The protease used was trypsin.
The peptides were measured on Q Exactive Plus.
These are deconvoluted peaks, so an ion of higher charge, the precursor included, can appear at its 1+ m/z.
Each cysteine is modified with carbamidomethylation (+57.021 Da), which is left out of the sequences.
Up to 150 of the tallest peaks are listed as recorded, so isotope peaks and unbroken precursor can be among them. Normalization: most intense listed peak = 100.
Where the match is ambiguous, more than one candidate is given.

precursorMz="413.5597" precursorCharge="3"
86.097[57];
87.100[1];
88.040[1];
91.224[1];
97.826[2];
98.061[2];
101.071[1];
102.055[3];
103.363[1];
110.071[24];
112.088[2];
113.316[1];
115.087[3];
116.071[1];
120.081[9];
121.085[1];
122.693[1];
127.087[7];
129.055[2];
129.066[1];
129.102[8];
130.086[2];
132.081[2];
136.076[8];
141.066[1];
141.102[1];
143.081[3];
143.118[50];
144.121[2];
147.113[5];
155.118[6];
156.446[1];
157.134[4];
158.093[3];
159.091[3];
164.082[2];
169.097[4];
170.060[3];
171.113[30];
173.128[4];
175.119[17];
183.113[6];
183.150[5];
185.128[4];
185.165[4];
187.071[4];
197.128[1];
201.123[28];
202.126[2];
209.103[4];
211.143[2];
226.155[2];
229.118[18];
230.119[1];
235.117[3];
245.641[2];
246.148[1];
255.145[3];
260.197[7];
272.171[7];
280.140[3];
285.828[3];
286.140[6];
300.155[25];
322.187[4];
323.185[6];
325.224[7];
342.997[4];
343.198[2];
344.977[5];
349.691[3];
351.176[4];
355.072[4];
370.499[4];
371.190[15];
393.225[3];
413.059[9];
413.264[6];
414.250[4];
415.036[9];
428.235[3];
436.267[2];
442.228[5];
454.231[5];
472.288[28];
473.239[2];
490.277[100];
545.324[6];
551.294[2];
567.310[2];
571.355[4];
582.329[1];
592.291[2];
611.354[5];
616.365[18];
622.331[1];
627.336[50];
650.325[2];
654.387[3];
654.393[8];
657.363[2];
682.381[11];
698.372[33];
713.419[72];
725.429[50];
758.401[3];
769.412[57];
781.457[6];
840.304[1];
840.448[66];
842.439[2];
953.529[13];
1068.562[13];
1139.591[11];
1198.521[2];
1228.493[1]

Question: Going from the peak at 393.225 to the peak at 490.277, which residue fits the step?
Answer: Peak-to-peak difference 97.052; matches proline (P), residue mass 97.053.

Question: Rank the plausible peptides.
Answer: VADLAAAHPAFR, 0.99

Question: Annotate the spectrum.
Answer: 490.277 y4+, 840.448 y8+, 769.412 y7+, 86.097 imm(L/I), 627.336 y5+, 143.118 a2+, 698.372 y6+, 171.113 b2+, 201.123 internal DL-CO, 300.155 internal ADL, 110.071 imm(H), 229.118 internal DL, 175.119 y1+, 371.190 internal ADLA, 953.529 y9+, 1068.562 y10+, 1139.591 y11+, 120.081 imm(F), 286.140 b3+, 322.187 y2+, 209.103 internal AH, 351.176 internal AAAH, 169.097 internal PA, 187.071 internal AD, 185.128 internal LA, 157.134 internal LA-CO, 349.691 y6++, 280.140 internal AAH, 115.087 internal AA-CO, 393.225 y3+, 235.117 internal HP, 158.093 y1-NH3+, 143.081 internal AA, 144.121 a2+ iso1, 202.126 internal DL-CO iso1, 245.641 y4++, 112.088 imm(R-NH3), 87.100 imm(L/I) iso1, 141.102 internal PA-CO, 121.085 imm(F) iso1, 230.119 internal DL iso1, 88.040 imm(D)

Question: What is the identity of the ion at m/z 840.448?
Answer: m/z 840.448 is assigned as y8+, that is, the last 8 residues (AAAHPAFR), charge 1+.

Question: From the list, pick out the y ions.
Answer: y1, y2, y3, y4, y5, y6, y7, y8, y9, y10 and y11.